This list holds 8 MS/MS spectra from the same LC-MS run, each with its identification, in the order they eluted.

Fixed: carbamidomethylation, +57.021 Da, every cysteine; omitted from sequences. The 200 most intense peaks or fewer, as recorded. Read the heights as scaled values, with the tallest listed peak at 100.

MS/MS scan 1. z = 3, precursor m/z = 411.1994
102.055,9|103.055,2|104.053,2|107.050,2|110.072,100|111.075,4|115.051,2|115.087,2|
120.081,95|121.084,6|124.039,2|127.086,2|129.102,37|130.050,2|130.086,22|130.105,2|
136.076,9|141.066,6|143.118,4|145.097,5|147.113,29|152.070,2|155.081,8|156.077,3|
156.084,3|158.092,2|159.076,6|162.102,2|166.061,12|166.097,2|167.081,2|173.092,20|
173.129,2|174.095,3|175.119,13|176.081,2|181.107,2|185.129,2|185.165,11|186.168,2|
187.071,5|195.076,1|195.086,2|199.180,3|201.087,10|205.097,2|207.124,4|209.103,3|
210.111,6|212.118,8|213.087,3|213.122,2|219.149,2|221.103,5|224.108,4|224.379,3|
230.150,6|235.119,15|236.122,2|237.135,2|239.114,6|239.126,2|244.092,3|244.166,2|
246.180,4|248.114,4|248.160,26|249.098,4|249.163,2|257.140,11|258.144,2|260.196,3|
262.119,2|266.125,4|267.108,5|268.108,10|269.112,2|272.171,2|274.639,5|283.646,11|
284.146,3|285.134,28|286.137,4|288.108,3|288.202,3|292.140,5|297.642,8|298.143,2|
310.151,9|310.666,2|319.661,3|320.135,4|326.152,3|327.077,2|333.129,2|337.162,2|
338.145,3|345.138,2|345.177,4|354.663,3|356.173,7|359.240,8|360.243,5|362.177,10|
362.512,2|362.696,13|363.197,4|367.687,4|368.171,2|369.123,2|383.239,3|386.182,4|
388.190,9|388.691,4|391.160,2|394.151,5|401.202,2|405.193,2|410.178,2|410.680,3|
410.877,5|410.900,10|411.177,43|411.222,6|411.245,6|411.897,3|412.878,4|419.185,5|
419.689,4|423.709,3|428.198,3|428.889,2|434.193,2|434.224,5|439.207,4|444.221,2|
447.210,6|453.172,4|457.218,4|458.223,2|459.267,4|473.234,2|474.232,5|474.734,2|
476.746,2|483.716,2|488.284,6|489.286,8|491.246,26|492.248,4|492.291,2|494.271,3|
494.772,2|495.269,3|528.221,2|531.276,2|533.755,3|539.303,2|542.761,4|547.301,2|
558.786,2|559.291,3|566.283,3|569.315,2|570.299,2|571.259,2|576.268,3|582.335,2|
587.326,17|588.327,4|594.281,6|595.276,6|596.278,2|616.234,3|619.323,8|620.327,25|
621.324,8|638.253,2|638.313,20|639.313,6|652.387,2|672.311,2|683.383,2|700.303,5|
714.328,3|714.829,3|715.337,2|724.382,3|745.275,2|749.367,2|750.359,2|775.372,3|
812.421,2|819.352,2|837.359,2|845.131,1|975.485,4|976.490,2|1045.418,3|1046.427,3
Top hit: FHTAHFGGETK
Certainty: secure
Chemical formula: C56H78N16O16
Interpreted peaks: 102.055 imm(E); 110.072 imm(H); 111.075 imm(H) M+1; 115.051 internal-GG; 120.081 imm(F); 121.084 imm(F) M+1; 129.102 y(1)-H2O; 130.086 y(1)-NH3; 130.105 y(1)-H2O M+1; 145.097 internal-TA-CO; 147.113 y(1); 155.081 internal-TA-H2O; 159.076 internal-GE-CO; 173.092 internal-TA; 174.095 internal-TA M+1; 187.071 internal-GE; 205.097 internal-FG; 209.103 y(4)-NH3^2+; 221.103 internal-HT-H2O; 230.150 y(2)-H2O; 239.114 internal-HT; 244.092 internal-GGE; 248.160 y(2); 249.163 y(2) M+1; 257.140 a(2); 258.144 a(2) M+1; 262.119 internal-FGG; 285.134 b(2); 286.137 b(2) M+1; 292.140 internal-HTA-H2O; 297.642 b(5)^2+; 298.143 b(5)^2+ M+1; 310.151 internal-HTA; 319.661 y(6)^2+; 345.138 internal-GGET; 356.173 internal-AHF; 362.177 y(10)^3+; 362.512 y(10)^3+ M+1; 368.171 b(3)-H2O; 386.182 b(3); 388.190 y(7)^2+; 388.691 y(7)^2+ M+1; 391.160 internal-FGGE; 405.193 precursor-H2O^3+; 423.709 y(8)^2+; 428.198 b(8)^2+; 434.224 y(4); 439.207 b(4)-H2O; 447.210 internal-HTAH; 457.218 b(4); 458.223 b(4) M+1; 473.234 y(5)-H2O; 474.232 y(9)^2+; 474.734 y(9)^2+ M+1; 483.716 b(9)-H2O^2+; 491.246 y(5); 492.248 y(5) M+1; 533.755 y(10)-H2O^2+; 542.761 y(10)^2+; 566.283 a(5); 576.268 b(5)-H2O; 594.281 b(5); 638.313 y(6); 639.313 y(6) M+1; 775.372 y(7)

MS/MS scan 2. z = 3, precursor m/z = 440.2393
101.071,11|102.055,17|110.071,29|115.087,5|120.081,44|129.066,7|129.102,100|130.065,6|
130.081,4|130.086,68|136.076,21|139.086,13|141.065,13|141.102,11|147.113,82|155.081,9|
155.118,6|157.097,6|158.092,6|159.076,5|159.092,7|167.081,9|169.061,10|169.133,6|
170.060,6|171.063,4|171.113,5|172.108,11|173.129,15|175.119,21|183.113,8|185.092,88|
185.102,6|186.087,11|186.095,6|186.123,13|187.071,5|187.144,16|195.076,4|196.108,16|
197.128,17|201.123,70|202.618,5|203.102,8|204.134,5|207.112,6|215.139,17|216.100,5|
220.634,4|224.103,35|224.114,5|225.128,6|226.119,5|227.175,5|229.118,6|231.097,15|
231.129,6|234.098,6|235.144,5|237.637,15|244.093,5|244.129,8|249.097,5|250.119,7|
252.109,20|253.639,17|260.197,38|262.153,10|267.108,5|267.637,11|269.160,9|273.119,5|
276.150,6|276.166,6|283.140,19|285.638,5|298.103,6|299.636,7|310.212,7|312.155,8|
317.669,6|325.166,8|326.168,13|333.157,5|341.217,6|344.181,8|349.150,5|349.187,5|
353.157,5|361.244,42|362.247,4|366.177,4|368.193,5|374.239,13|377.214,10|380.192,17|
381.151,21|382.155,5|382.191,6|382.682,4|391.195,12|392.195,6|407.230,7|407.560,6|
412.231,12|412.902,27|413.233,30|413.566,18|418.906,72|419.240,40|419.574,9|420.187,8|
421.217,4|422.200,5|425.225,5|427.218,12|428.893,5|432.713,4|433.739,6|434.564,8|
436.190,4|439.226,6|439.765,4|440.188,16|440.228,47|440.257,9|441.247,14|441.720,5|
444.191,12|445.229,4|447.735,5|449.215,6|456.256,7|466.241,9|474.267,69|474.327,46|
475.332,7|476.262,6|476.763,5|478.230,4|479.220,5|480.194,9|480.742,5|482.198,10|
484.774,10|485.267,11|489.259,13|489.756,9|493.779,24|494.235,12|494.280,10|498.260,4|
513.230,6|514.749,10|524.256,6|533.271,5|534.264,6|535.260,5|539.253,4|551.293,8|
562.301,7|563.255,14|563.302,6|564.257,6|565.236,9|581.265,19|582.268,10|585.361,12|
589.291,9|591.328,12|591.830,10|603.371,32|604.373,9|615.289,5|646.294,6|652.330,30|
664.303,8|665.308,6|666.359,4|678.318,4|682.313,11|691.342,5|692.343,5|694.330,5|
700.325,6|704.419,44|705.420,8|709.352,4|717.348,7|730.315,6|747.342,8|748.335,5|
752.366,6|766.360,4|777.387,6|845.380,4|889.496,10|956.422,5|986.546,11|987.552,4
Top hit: M[+15.9949]GKPGQTEITLK
Certainty: secure
Chemical formula: C56H99N15O19S
Interpreted peaks: 101.071 imm(Q); 102.055 imm(E); 129.102 y(1)-H2O; 130.086 y(1)-NH3; 141.065 b(2)-CH4SO; 147.113 y(1); 167.081 b(3)^2+; 260.197 y(2); 269.160 b(3)-CH4SO; 283.140 internal-PGQ; 299.636 b(6)-NH3^2+; 326.168 internal-TEI-H2O; 333.157 b(3); 344.181 internal-TEI; 361.244 y(3); 362.247 y(3) M+1; 418.906 precursor-CH4SO^3+; 419.240 precursor-CH4SO^3+ M+1; 419.574 precursor-CH4SO^3+ M+2; 434.564 precursor-NH3^3+; 445.229 internal-TEIT; 474.327 y(4); 475.332 y(4) M+1; 484.774 y(9)-H2O^2+; 485.267 y(9)-NH3^2+; 493.779 y(9)^2+; 494.280 y(9)^2+ M+1; 513.230 internal-PGQTE; 551.293 b(6)-CH4SO; 585.361 y(5)-H2O; 603.371 y(5); 604.373 y(5) M+1; 615.289 b(6); 704.419 y(6); 705.420 y(6) M+1; 845.380 b(8); 889.496 y(8); 986.546 y(9); 987.552 y(9) M+1

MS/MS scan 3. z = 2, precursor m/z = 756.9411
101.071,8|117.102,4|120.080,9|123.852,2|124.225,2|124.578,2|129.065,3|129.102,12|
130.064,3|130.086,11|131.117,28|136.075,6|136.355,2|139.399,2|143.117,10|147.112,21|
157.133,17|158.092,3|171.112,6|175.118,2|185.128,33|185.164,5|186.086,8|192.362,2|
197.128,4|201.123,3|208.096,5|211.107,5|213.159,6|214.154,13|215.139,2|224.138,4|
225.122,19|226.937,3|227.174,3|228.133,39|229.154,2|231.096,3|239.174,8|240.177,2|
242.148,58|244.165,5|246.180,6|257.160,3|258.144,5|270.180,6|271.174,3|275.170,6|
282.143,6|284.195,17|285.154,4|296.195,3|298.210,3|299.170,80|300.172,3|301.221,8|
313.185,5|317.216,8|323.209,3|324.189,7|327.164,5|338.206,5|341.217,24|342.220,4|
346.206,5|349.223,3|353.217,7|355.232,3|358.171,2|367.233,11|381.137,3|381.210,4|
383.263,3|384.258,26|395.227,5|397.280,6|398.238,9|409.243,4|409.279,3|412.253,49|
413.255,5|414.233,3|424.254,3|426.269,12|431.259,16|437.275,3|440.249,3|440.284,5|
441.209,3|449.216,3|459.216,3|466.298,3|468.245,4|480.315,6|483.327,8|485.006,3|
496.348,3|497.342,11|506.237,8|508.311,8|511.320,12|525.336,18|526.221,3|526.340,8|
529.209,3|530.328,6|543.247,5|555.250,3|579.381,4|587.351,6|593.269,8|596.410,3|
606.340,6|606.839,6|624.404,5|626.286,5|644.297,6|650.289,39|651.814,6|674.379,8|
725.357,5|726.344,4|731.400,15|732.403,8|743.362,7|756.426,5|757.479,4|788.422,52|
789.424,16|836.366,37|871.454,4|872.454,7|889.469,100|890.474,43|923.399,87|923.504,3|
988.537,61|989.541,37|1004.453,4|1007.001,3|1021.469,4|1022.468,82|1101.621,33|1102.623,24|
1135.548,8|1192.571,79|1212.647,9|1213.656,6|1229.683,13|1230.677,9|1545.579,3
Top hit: LAVQLVTGGSGVNAVK
Certainty: secure
Chemical formula: C66H117N19O21
Interpreted peaks: 101.071 imm(Q); 129.102 y(1)-H2O; 130.086 y(1)-NH3; 147.112 y(1); 157.133 a(2); 185.128 b(2); 229.154 y(2)-NH3; 246.180 y(2); 258.144 internal-VTG; 284.195 b(3); 285.154 internal-VNA; 299.170 internal-AVQ; 300.172 internal-AVQ M+1; 317.216 y(3); 341.217 internal-VQL; 342.220 internal-VQL M+1; 358.171 internal-SGVN; 384.258 a(4); 395.227 b(4)-NH3; 412.253 b(4); 413.255 b(4) M+1; 414.233 y(4)-NH3; 431.259 y(4); 440.284 internal-VQLV; 497.342 a(5); 508.311 b(5)-NH3; 525.336 b(5); 526.340 b(5) M+1; 530.328 y(5); 587.351 y(6); 596.410 a(6); 606.340 y(13)-H2O^2+; 606.839 y(13)-H2O^2+ M+1; 624.404 b(6); 674.379 y(7); 731.400 y(8); 732.403 y(8) M+1; 788.422 y(9); 789.424 y(9) M+1; 871.454 y(10)-H2O; 889.469 y(10); 890.474 y(10) M+1; 988.537 y(11); 989.541 y(11) M+1; 1101.621 y(12); 1102.623 y(12) M+1; 1212.647 y(13)-NH3; 1213.656 y(13)-NH3 M+1; 1229.683 y(13); 1230.677 y(13) M+1

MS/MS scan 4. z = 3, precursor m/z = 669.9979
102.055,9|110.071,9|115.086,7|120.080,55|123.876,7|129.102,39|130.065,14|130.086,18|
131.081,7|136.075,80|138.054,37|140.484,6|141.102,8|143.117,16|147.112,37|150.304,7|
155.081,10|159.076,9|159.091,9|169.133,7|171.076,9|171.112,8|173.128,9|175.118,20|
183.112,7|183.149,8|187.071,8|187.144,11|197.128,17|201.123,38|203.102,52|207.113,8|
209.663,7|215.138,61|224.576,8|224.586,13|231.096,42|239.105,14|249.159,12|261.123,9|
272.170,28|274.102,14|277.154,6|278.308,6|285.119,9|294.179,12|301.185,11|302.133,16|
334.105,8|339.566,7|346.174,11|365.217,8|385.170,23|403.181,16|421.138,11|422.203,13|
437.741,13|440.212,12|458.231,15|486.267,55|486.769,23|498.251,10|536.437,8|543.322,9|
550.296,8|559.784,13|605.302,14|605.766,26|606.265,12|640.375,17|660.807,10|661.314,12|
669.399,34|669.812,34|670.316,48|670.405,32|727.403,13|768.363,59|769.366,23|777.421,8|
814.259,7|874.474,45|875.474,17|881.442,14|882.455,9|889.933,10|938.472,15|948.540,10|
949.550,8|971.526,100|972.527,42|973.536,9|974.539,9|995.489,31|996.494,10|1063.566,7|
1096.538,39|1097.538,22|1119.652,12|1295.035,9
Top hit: TEATITSGEM[+15.9949]PPNLGQAFK
Certainty: secure
Chemical formula: C86H138N22O31S
Interpreted peaks: 102.055 imm(E); 120.080 imm(F); 129.102 y(1)-H2O; 130.086 y(1)-NH3; 147.112 y(1); 183.112 y(3)^2+; 203.102 a(2); 231.096 b(2); 274.102 internal-SGE; 277.154 y(2)-NH3; 294.179 y(2); 302.133 b(3); 334.105 internal-GEM[+15.9949]; 365.217 y(3); 385.170 b(4)-H2O; 403.181 b(4); 421.138 internal-SGEM[+15.9949]; 437.741 y(8)^2+; 486.267 y(9)^2+; 486.769 y(9)^2+ M+1; 498.251 b(5)-H2O; 550.296 y(5); 559.784 y(10)^2+; 777.421 y(7); 874.474 y(8); 875.474 y(8) M+1; 971.526 y(9); 972.527 y(9) M+1; 973.536 y(9) M+2; 974.539 y(9) M+3

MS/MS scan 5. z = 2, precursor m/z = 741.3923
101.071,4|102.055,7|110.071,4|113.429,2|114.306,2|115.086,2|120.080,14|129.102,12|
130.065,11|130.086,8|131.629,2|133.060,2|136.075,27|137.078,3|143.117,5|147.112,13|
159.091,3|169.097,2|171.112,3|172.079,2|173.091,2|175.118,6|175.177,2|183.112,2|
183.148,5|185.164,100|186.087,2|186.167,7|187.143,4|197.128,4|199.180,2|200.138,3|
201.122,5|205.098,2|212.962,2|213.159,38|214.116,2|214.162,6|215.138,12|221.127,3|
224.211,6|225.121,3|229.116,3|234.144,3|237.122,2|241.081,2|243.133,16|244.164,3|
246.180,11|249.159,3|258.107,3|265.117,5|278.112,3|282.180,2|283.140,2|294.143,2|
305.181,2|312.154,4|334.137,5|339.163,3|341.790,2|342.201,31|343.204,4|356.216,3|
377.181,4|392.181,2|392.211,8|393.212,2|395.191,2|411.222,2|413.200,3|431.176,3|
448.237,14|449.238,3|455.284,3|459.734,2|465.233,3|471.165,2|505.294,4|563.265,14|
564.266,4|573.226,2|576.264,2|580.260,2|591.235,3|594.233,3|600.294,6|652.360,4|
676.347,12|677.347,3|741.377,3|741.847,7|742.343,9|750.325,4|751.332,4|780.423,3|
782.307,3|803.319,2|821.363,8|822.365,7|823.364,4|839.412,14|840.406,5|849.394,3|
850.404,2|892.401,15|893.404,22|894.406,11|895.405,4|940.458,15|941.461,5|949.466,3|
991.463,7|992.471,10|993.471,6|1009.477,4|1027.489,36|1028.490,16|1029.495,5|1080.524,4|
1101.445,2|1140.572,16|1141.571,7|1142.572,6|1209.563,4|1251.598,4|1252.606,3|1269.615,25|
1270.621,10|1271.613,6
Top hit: VIELSTYIDSDVK
Certainty: secure
Chemical formula: C66H108N14O24
Interpreted peaks: 102.055 imm(E); 129.102 y(1)-H2O; 130.086 y(1)-NH3; 136.075 imm(Y); 137.078 imm(Y) M+1; 147.112 y(1); 183.112 internal-LS-H2O; 185.164 a(2); 186.167 a(2) M+1; 201.122 internal-LS; 213.159 b(2); 214.162 b(2) M+1; 215.138 internal-IE-CO; 225.121 internal-IE-H2O; 229.116 internal-ID; 237.122 internal-TY-CO; 243.133 internal-IE; 246.180 y(2); 265.117 internal-TY; 342.201 b(3); 343.204 b(3) M+1; 356.216 internal-IEL; 392.181 internal-YID; 431.176 internal-IDSD; 448.237 y(4); 449.238 y(4) M+1; 455.284 b(4); 465.233 internal-LSTY; 563.265 y(5); 564.266 y(5) M+1; 676.347 y(6); 677.347 y(6) M+1; 839.412 y(7); 940.458 y(8); 941.461 y(8) M+1; 1009.477 y(9)-H2O; 1027.489 y(9); 1028.490 y(9) M+1; 1029.495 y(9) M+2; 1140.572 y(10); 1141.571 y(10) M+1; 1142.572 y(10) M+2; 1251.598 y(11)-H2O; 1252.606 y(11)-H2O M+1; 1269.615 y(11); 1270.621 y(11) M+1

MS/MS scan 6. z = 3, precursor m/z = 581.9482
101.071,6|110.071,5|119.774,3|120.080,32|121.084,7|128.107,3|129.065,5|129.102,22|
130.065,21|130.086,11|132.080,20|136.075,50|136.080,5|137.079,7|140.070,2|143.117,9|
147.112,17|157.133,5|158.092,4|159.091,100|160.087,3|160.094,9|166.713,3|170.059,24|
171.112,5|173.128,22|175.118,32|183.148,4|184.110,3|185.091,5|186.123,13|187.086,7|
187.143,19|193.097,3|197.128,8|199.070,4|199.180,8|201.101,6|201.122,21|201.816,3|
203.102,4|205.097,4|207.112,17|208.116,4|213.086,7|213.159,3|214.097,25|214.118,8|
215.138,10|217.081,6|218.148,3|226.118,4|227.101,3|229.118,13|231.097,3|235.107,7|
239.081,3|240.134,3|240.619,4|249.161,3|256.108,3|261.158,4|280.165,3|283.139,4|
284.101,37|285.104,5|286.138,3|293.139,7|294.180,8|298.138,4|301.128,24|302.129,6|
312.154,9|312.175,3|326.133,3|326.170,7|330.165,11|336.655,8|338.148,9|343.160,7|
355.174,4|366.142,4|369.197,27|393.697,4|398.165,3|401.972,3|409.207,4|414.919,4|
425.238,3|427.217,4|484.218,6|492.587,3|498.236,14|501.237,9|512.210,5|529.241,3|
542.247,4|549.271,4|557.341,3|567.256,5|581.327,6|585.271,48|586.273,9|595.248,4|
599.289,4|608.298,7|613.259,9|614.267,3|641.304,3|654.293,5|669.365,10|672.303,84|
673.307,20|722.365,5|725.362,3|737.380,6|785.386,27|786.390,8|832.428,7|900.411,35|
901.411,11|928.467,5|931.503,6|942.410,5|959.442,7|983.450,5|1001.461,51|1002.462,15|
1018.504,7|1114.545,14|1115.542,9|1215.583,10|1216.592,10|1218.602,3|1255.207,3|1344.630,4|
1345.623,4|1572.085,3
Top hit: WNVETLTDLSSEGHR
Certainty: secure
Chemical formula: C74H114N22O27
Interpreted peaks: 110.071 imm(H); 158.092 y(1)-NH3; 159.091 imm(W); 160.094 imm(W) M+1; 173.128 internal-LS-CO; 175.118 y(1); 186.123 internal-NV-CO; 187.143 internal-TL-CO; 197.128 internal-TL-H2O; 199.070 internal-TD-H2O; 201.122 internal-LS; 203.102 internal-ET-CO; 213.086 internal-ET-H2O; 214.118 internal-NV; 215.138 internal-TL; 217.081 internal-TD; 229.118 internal-VE; 231.097 internal-ET; 240.619 y(4)-H2O^2+; 284.101 b(2)-NH3; 285.104 b(2)-NH3 M+1; 293.139 y(5)^2+; 301.128 b(2); 302.129 b(2) M+1; 312.154 internal-VET-H2O; 312.175 y(2); 330.165 internal-VET; 336.655 y(6)^2+; 343.160 internal-NVE; 369.197 y(3); 498.236 y(4); 501.237 y(9)^2+; 512.210 b(4)-NH3; 529.241 b(4); 567.256 y(5)-H2O; 585.271 y(5); 586.273 y(5) M+1; 599.289 y(11)-H2O^2+; 608.298 y(11)^2+; 613.259 b(5)-NH3; 614.267 b(5)-NH3 M+1; 654.293 y(6)-H2O; 672.303 y(6); 673.307 y(6) M+1; 725.362 b(6)-H2O; 785.386 y(7); 786.390 y(7) M+1; 900.411 y(8); 901.411 y(8) M+1; 942.410 b(8)-NH3; 959.442 b(8); 983.450 y(9)-H2O; 1001.461 y(9); 1002.462 y(9) M+1; 1114.545 y(10); 1115.542 y(10) M+1; 1215.583 y(11); 1216.592 y(11) M+1; 1344.630 y(12); 1345.623 y(12) M+1

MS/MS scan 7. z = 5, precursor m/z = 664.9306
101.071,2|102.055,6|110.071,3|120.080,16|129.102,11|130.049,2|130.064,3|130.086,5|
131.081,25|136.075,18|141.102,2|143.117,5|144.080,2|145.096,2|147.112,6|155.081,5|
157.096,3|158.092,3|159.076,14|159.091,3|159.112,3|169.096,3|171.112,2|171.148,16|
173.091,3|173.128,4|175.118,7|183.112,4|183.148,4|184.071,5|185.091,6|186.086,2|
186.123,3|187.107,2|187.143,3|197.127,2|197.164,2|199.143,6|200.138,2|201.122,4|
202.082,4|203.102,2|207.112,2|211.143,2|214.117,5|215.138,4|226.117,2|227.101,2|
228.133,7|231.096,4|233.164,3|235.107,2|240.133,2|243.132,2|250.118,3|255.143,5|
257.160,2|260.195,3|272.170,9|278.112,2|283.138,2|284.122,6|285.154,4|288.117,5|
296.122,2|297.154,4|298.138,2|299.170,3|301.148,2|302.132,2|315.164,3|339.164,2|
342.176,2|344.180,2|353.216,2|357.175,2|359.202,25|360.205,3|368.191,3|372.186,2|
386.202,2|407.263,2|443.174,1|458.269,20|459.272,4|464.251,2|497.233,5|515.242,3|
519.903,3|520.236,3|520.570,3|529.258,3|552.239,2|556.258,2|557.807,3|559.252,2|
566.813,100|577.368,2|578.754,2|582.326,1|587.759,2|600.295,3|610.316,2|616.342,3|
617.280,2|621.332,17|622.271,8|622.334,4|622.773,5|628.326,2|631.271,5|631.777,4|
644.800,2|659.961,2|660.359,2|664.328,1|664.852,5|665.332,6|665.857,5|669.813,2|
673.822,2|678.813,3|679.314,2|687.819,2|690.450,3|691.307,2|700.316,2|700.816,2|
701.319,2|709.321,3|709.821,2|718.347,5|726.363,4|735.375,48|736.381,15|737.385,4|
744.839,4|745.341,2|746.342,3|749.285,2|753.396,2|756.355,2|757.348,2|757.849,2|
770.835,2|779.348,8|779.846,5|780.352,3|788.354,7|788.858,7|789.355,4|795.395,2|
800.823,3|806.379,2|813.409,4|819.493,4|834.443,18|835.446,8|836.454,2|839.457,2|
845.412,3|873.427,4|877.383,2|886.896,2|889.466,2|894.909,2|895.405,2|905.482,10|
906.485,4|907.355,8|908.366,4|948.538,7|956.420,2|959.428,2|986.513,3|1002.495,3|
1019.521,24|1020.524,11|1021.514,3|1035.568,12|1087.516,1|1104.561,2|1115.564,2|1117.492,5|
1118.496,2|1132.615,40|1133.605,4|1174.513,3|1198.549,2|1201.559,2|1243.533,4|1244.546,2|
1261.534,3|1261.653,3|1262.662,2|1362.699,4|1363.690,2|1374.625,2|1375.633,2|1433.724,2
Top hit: SAEYM[+15.9949]THAPLGSLNSVGGVATEINAVNYVSPR
Certainty: secure
Chemical formula: C143H226N40O49S
Interpreted peaks: 102.055 imm(E); 110.071 imm(H); 129.102 internal-VG-CO; 131.081 a(2); 136.075 imm(Y); 141.102 internal-AP-CO; 143.117 internal-LG-CO; 145.096 internal-AT-CO; 155.081 internal-AT-H2O; 157.096 internal-VG; 158.092 y(1)-NH3; 159.076 b(2); 159.112 internal-SV-CO; 169.096 internal-AP; 171.112 internal-LG; 173.091 internal-AT; 173.128 internal-SL-CO; 175.118 y(1); 183.112 internal-SL-H2O; 183.148 internal-PL-CO; 184.071 internal-NS-H2O; 185.091 internal-SP; 186.086 internal-NA; 186.123 internal-VN-CO; 187.107 internal-SV; 200.138 internal-LN-CO; 201.122 internal-SL; 202.082 internal-NS; 203.102 internal-TE-CO; 211.143 internal-PL; 214.117 internal-VN; 215.138 internal-EI-CO; 228.133 internal-LN; 231.096 internal-TE; 243.132 internal-EI; 250.118 internal-NY-CO; 255.143 y(2)-NH3; 272.170 y(2); 278.112 internal-NY; 283.138 internal-NSV-H2O; 284.122 internal-ATE-H2O; 285.154 internal-NAV; 288.117 b(3); 297.154 internal-SLN-H2O; 299.170 internal-INA; 301.148 internal-NSV; 302.132 internal-ATE; 315.164 internal-SLN; 339.164 internal-EIN-H2O; 342.176 y(3)-NH3; 344.180 internal-TEI; 357.175 internal-EIN; 359.202 y(3); 360.205 y(3) M+1; 368.191 y(6)^2+; 372.186 internal-GSLN; 458.269 y(4); 459.272 y(4) M+1; 559.252 b(10)^2+; 578.754 b(11)-H2O^2+; 582.326 internal-PLGSLN; 587.759 b(11)^2+; 621.332 y(5); 622.271 b(12)-H2O^2+; 622.334 y(5) M+1; 622.773 b(12)-H2O^2+ M+1; 631.271 b(12)^2+; 631.777 b(12)^2+ M+1; 678.813 b(13)-H2O^2+; 679.314 b(13)-H2O^2+ M+1; 687.819 b(13)^2+; 718.347 y(6)-NH3; 735.375 y(6); 736.381 y(6) M+1; 737.385 y(6) M+2; 744.839 b(14)^2+; 745.341 b(14)^2+ M+1; 779.348 b(15)-H2O^2+; 779.846 b(15)-H2O^2+ M+1; 780.352 b(15)-H2O^2+ M+2; 788.354 b(15)^2+; 788.858 b(15)^2+ M+1; 789.355 b(15)^2+ M+2; 834.443 y(7); 835.446 y(7) M+1; 836.454 y(7) M+2; 894.909 b(18)^2+; 895.405 b(18)^2+ M+1; 905.482 y(8); 906.485 y(8) M+1; 907.355 b(8); 908.366 b(8) M+1; 1002.495 y(9)-NH3; 1019.521 y(9); 1020.524 y(9) M+1; 1117.492 b(10); 1118.496 b(10) M+1; 1132.615 y(10); 1174.513 b(11); 1243.533 b(12)-H2O; 1244.546 b(12)-H2O M+1; 1261.534 b(12); 1261.653 y(11); 1262.662 y(11) M+1; 1362.699 y(12); 1374.625 b(13); 1375.633 b(13) M+1; 1433.724 y(13)

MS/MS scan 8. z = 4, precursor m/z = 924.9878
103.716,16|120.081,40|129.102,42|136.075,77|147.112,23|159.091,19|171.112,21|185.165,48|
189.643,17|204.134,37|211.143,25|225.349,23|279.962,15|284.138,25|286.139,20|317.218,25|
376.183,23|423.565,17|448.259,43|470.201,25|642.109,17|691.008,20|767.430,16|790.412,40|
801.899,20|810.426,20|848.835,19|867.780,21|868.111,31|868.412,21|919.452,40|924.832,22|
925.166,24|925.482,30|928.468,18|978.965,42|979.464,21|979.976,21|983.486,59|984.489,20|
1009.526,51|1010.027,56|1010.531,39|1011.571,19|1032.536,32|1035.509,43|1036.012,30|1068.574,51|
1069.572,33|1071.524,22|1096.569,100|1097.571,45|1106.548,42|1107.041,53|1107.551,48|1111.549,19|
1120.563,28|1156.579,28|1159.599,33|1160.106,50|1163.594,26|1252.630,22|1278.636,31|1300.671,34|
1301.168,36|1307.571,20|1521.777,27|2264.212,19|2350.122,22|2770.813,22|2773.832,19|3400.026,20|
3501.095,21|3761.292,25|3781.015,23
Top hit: AALPTEIPMVHHVWNSSQAAALVAAVLEGDAVMLGK
Certainty: probable
Chemical formula: C165H266N44O48S2
Interpreted peaks: 129.102 y(1)-H2O; 147.112 y(1); 159.091 imm(W); 204.134 y(2); 317.218 y(3); 448.259 y(4); 790.412 y(8); 919.452 y(9); 1032.536 y(10); 1035.509 b(19)^2+; 1036.012 b(19)^2+ M+1; 1106.548 b(21)^2+; 1107.041 b(21)^2+ M+1; 1107.551 b(21)^2+ M+2

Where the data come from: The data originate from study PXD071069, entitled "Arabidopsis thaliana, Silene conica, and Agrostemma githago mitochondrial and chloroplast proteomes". Conditions of this sample: organism: Arabidopsis thaliana; strain: Col-0; material: purified chloroplasts from rosette leaves; time: about 9 weeks after sowing; medium: potting mix, short day (10 h light); extract: PreOmics iST lysis, S-trap tryptic digest. Digest: trypsin. Instrument: Q Exactive HF (fragmentation by HCD).